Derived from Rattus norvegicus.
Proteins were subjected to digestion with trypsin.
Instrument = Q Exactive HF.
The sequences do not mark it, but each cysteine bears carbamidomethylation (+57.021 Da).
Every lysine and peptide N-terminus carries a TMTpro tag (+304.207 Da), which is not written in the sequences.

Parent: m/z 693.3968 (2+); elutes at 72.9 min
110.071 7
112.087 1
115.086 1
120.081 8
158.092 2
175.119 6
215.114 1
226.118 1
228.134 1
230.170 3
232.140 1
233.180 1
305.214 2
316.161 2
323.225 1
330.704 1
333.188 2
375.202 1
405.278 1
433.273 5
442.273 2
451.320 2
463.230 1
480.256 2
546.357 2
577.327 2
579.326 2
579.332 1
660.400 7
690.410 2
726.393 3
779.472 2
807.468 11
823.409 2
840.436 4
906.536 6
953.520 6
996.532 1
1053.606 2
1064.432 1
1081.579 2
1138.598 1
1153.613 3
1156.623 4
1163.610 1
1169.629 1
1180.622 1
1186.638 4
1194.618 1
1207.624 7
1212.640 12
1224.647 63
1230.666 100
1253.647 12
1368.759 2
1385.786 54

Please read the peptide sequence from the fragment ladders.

The precursor has m/z 693.3968 and charge 2+, which gives a neutral mass of 1384.779 Da.

y ladder from the C-terminus, baseline water + proton = 19.018:
y1 175.119: +156.101 = R
y2 232.140: +57.021 = G
y3 333.188: +101.048 = T
y4 480.256: +147.068 = F
y5 579.326: +99.070 = V
y6 726.393: +147.067 = F
y7 840.436: +114.043 = N
y8 953.520: +113.084 = L/I
The last y ion falls 432.27 short of MH+, which corresponds to Q with the terminal +304.21

The b series goes from the N-terminus, and its starting value is a proton (1.007):
b1 433.273: +432.266 = Q with the terminal +304.21
b2 546.357: +113.084 = L/I
b3 660.400: +114.043 = N
b4 807.468: +147.068 = F
b5 906.536: +99.068 = V
b6 1053.606: +147.070 = F
Whole peptide (MH+, less water) minus the last b ion: 314.17 = an unassigned stretch

QLNFVFTGR is the matched peptide, and its calculated mass is 1384.779 Da. Caveat: nothing in these steps tells L from I.

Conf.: 0.99
Annotated peaks:
112.087,Imm-R-NH3
120.081,Imm-F
158.092,y1-NH3
175.119,y1
215.114,y2-NH3
232.140,y2
305.214,cleaved tag
316.161,y3-NH3
333.188,y3
375.202,LNF internal
405.278,a1
433.273,b1
463.230,y4-NH3
480.256,y4
546.357,b2
579.326,y5
660.400,b3
726.393,y6
779.472,a4
807.468,b4
823.409,y7-NH3
840.436,y7
906.536,b5
953.520,y8
1053.606,b6
1385.786,precursor